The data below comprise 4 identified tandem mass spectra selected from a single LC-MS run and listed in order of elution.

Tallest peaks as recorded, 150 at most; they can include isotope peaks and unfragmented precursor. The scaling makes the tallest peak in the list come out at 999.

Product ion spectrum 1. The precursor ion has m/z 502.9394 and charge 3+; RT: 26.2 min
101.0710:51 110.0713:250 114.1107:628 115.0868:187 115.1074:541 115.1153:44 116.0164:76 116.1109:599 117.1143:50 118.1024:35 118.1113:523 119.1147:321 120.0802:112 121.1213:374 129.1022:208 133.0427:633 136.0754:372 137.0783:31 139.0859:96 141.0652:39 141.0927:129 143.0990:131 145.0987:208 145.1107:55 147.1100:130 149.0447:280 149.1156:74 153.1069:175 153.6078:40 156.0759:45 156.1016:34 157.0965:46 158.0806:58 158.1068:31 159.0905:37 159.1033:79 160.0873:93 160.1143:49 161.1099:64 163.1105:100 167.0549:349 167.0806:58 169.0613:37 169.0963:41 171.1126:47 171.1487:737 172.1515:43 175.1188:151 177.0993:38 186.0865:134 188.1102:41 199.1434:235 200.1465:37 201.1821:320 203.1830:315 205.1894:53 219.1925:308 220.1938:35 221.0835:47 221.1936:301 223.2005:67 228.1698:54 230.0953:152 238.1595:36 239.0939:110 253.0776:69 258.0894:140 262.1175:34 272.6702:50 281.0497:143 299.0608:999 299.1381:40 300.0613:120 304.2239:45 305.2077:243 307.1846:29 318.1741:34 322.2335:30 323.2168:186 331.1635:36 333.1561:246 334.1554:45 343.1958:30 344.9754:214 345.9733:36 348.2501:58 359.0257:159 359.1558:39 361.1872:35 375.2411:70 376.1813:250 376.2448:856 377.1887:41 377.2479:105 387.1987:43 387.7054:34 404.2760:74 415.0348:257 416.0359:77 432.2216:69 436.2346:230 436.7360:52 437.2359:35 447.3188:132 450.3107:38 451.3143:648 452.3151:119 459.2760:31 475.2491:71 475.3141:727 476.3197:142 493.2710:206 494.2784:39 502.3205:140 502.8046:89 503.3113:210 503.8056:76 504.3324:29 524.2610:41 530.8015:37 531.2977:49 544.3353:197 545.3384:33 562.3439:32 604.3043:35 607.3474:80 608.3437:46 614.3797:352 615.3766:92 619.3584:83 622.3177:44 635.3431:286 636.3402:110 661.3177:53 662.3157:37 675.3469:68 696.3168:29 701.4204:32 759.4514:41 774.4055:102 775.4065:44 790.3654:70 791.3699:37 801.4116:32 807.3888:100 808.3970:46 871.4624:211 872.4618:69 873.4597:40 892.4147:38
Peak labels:
| m/z | ion |
|---|---|
| 114.1107 | reporter ion |
| 115.1074 | reporter ion |
| 115.1153 | reporter ion |
| 116.1109 | reporter ion |
| 117.1143 | reporter ion |
| 118.1024 | reporter ion |
| 118.1113 | reporter ion |
| 119.1147 | reporter ion |
| 121.1213 | reporter ion |
| 133.0427 | C(cam) immonium |
| 136.0754 | Y immonium |
| 137.0783 | Y immonium M+1 |
| 305.2077 | intact tag |
| 348.2501 | a1 |
| 376.2448 | b1 |
| 377.2479 | b1 M+1 |
| 387.7054 | y3++ |
| 436.2346 | y4++ |
| 436.7360 | y4++ M+1 |
| 437.2359 | y4++ M+2 |
| 447.3188 | a2 |
| 451.3143 | y1 |
| 452.3151 | y1 M+1 |
| 475.3141 | b2 |
| 476.3197 | b2 M+1 |
| 607.3474 | a3 |
| 614.3797 | y2 |
| 635.3431 | b3 |
| 774.4055 | y3 |
| 775.4065 | y3 M+1 |
| 871.4624 | y4 |
| 872.4618 | y4 M+1 |
| 873.4597 | y4 M+2 |
| 892.4147 | b5 |
Peptide matches: {"[iTRAQ8plex]-AVC[Carbamidomethyl]PC[Carbamidomethyl]YK[iTRAQ8plex] isolated at M+1": 0.99}
Matched intensity: 41%; Protein's organism: Penaeus vannamei

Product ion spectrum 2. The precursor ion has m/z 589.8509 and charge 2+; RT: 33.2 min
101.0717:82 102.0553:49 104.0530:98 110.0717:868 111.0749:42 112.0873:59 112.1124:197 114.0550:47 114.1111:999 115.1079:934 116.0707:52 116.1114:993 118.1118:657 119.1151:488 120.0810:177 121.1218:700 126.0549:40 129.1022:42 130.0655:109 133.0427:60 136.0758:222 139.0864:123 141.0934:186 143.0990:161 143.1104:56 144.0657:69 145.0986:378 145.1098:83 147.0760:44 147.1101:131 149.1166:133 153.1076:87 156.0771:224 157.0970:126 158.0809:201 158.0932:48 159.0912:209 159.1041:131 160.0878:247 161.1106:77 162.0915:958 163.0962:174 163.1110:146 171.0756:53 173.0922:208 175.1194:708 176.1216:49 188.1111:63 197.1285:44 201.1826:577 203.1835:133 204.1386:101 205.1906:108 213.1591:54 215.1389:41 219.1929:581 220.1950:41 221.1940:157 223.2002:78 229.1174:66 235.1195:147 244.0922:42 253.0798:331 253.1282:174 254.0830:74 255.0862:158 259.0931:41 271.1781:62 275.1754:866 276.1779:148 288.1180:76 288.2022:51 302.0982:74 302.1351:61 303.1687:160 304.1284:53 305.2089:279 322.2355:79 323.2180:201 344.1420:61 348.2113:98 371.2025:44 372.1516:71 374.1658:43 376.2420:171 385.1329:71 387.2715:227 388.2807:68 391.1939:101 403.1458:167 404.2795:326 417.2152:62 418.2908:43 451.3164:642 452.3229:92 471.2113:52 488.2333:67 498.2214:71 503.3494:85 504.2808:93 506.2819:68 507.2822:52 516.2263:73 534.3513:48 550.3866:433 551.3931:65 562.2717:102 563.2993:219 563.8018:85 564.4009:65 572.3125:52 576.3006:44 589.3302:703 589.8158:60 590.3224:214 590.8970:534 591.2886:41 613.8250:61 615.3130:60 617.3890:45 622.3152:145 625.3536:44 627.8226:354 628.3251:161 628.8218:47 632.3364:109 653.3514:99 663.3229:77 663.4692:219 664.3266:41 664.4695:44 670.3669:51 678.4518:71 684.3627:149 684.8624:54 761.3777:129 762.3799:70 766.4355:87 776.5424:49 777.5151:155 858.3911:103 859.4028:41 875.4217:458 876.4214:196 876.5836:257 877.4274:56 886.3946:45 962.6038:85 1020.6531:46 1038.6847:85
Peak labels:
| m/z | ion |
|---|---|
| 114.1111 | reporter ion |
| 115.1079 | reporter ion |
| 116.1114 | reporter ion |
| 118.1118 | reporter ion |
| 119.1151 | reporter ion |
| 121.1218 | reporter ion |
| 145.0986 | a2 |
| 173.0922 | b2 |
| 288.1180 | b3 |
| 385.1329 | b4-H2O |
| 403.1458 | b4 |
| 451.3164 | y1 |
| 452.3229 | y1 M+1 |
| 488.2333 | a5 |
| 498.2214 | b5-H2O |
| 516.2263 | b5 |
| 550.3866 | y2 |
| 551.3931 | y2 M+1 |
| 663.4692 | y3 |
| 664.4695 | y3 M+1 |
| 776.5424 | y4 |
Peptide matches: {"TADDLLVK[iTRAQ8plex]": 0.85}
Matched intensity: 28%; Protein's organism: Penaeus vannamei

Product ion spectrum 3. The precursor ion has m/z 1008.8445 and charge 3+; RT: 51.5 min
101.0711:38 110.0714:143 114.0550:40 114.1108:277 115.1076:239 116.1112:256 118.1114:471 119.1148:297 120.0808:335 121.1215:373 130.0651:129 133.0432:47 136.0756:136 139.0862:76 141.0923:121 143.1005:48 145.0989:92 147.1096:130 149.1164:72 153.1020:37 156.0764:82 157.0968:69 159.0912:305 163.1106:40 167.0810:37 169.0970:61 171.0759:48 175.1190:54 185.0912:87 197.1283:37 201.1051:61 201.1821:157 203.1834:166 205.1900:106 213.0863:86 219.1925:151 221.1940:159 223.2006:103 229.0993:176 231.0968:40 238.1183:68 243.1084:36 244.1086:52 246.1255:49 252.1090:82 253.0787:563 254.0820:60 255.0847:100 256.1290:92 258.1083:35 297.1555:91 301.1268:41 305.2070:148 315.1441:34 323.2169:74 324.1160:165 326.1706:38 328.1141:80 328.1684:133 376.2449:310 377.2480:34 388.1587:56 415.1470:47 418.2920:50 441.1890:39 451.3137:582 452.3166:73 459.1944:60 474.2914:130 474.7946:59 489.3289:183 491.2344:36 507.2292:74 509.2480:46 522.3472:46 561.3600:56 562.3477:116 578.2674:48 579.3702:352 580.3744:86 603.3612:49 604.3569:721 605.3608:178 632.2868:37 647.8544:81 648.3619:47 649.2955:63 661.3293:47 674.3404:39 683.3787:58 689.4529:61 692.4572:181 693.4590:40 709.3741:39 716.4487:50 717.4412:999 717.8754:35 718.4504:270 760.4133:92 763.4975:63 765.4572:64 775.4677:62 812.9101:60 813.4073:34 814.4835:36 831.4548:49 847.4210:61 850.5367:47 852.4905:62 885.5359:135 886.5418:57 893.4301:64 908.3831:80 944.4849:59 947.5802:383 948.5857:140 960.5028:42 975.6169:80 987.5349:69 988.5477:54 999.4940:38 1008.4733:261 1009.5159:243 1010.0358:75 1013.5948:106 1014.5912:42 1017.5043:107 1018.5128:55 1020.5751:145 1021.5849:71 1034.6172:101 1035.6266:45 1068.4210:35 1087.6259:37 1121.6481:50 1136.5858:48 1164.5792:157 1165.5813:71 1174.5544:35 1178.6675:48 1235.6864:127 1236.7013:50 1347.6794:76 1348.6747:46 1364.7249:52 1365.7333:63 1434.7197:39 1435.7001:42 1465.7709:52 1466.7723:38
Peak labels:
| m/z | ion |
|---|---|
| 110.0714 | H immonium |
| 114.1108 | reporter ion |
| 115.1076 | reporter ion |
| 116.1112 | reporter ion |
| 118.1114 | reporter ion |
| 119.1148 | reporter ion |
| 121.1215 | reporter ion |
| 159.0912 | W immonium |
| 238.1183 | int(PAS-H2O) |
| 246.1255 | b5++ |
| 252.1090 | b2 |
| 256.1290 | int(PAS) |
| 258.1083 | int(AEG) |
| 297.1555 | int(PAAG) |
| 315.1441 | int(WGA) |
| 328.1141 | int(PDD) |
| 328.1684 | int(PMV) |
| 415.1470 | int(SPDD) |
| 451.3137 | y1 |
| 452.3166 | y1 M+1 |
| 491.2344 | b5 |
| 522.3472 | y2 |
| 562.3477 | y3-NH3 |
| 579.3702 | y3 |
| 580.3744 | y3 M+1 |
| 661.3293 | b7 |
| 674.3404 | y10++ |
| 760.4133 | b8 |
| 765.4572 | y4 |
| 831.4548 | b9 |
| 852.4905 | y5 |
| 960.5028 | b10 |
| 999.4940 | b11-H2O |
| 1017.5043 | b11 |
| 1018.5128 | b11 M+1 |
| 1020.5751 | y7 |
| 1021.5849 | y7 M+1 |
| 1136.5858 | a12 |
| 1164.5792 | b12 |
| 1165.5813 | b12 M+1 |
| 1347.6794 | y10 |
| 1348.6747 | y10 M+1 |
| 1434.7197 | y11 |
Peptide matches: {"NHPAAGLVAEGFPMVVSPDDPASWGAK[iTRAQ8plex]": 0.99}
Matched intensity: 33%; Protein's organism: Penaeus vannamei

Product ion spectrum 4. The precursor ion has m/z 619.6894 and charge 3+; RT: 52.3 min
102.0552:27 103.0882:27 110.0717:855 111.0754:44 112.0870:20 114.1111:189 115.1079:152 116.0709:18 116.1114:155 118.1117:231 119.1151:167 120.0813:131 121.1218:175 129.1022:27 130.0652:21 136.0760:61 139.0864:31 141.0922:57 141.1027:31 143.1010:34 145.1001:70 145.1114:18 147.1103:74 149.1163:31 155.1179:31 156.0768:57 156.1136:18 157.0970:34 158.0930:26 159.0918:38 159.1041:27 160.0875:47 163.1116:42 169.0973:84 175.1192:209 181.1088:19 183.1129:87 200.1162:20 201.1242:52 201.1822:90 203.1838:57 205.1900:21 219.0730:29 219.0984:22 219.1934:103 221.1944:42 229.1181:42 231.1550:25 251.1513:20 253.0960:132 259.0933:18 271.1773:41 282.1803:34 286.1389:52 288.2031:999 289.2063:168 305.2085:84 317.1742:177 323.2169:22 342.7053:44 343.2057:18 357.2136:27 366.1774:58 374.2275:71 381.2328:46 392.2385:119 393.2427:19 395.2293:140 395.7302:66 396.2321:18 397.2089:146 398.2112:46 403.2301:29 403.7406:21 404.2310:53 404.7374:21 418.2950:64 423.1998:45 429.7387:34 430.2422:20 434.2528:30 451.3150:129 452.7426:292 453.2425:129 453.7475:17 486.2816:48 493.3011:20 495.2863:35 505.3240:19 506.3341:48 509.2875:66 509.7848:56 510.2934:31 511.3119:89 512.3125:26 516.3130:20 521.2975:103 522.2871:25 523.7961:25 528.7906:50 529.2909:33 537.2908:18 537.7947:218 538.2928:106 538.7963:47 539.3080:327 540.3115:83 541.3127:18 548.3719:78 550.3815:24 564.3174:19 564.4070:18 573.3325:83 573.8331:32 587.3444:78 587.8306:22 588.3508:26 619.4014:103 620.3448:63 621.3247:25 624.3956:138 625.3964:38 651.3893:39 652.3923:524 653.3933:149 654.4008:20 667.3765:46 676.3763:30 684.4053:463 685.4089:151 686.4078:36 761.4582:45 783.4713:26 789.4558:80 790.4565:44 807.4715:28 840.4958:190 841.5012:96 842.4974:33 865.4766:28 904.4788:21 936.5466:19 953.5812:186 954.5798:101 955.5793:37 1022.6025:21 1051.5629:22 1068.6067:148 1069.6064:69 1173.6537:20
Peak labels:
| m/z | ion |
|---|---|
| 110.0717 | H immonium |
| 111.0754 | H immonium M+1 |
| 112.0870 | R-NH3 immonium |
| 114.1111 | reporter ion |
| 115.1079 | reporter ion |
| 116.1114 | reporter ion |
| 118.1117 | reporter ion |
| 119.1151 | reporter ion |
| 121.1218 | reporter ion |
| 129.1022 | int(GV-CO) |
| 141.1027 | int(PA-CO) |
| 157.0970 | int(GV) |
| 158.0930 | y1-NH3 |
| 169.0973 | int(PA) |
| 175.1192 | y1 |
| 201.1242 | int(N[Deamidated]L-CO) |
| 229.1181 | int(N[Deamidated]L) |
| 251.1513 | int(LH) |
| 271.1773 | y2-NH3 |
| 282.1803 | int(PAL) |
| 286.1389 | int(N[Deamidated]LG) |
| 288.2031 | y2 |
| 289.2063 | y2 M+1 |
| 342.7053 | y6++ |
| 343.2057 | y6++ M+1 |
| 366.1774 | int(LHN[Deamidated]) |
| 392.2385 | b1 |
| 393.2427 | b1 M+1 |
| 395.2293 | b4++ |
| 395.7302 | b4++ M+1 |
| 396.2321 | b4++ M+2 |
| 397.2089 | int(PALD) |
| 398.2112 | int(PALD) M+1 |
| 403.2301 | y3 |
| 423.1998 | int(HN[Deamidated]LG) |
| 452.7426 | b5++ |
| 453.2425 | b5++ M+1 |
| 453.7475 | b5++ M+2 |
| 509.2875 | b6++ |
| 509.7848 | b6++ M+1 |
| 510.2934 | int(PALDI) |
| 511.3119 | a2 |
| 512.3125 | a2 M+1 |
| 516.3130 | y4 |
| 521.2975 | b2-H2O |
| 528.7906 | b7-H2O++ |
| 529.2909 | b7-H2O++ M+1 |
| 537.7947 | b7++ |
| 538.2928 | b7++ M+1 |
| 538.7963 | b7++ M+2 |
| 539.3080 | b2 |
| 540.3115 | b2 M+1 |
| 541.3127 | b2 M+2 |
| 587.3444 | y5 |
| 588.3508 | y5 M+1 |
| 624.3956 | a3 |
| 625.3964 | a3 M+1 |
| 652.3923 | b3 |
| 653.3933 | b3 M+1 |
| 654.4008 | b3 M+2 |
| 667.3765 | y6-NH3 |
| 684.4053 | y6 |
| 685.4089 | y6 M+1 |
| 686.4078 | y6 M+2 |
| 761.4582 | a4 |
| 783.4713 | y7 |
| 789.4558 | b4 |
| 790.4565 | b4 M+1 |
| 840.4958 | y8 |
| 841.5012 | y8 M+1 |
| 842.4974 | y8 M+2 |
| 904.4788 | b5 |
| 936.5466 | y9-NH3 |
| 953.5812 | y9 |
| 954.5798 | y9 M+1 |
| 955.5793 | y9 M+2 |
| 1051.5629 | y10-NH3 |
| 1068.6067 | y10 |
| 1069.6064 | y10 M+1 |
| 1173.6537 | b8 |
Peptide matches: {"[iTRAQ8plex]-SFLHN[Deamidated]LGVPALDIR": 0.99}
Matched intensity: 74%; Protein's organism: Penaeus vannamei

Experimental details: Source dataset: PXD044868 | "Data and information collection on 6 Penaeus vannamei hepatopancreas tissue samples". Sample origin: Penaeus vannamei. The sample: material: hepatopancreas; treatment: white spot syndrome virus infection; time: 12 h post infection. Digest: trypsin. Instrument used: Q Exactive HF.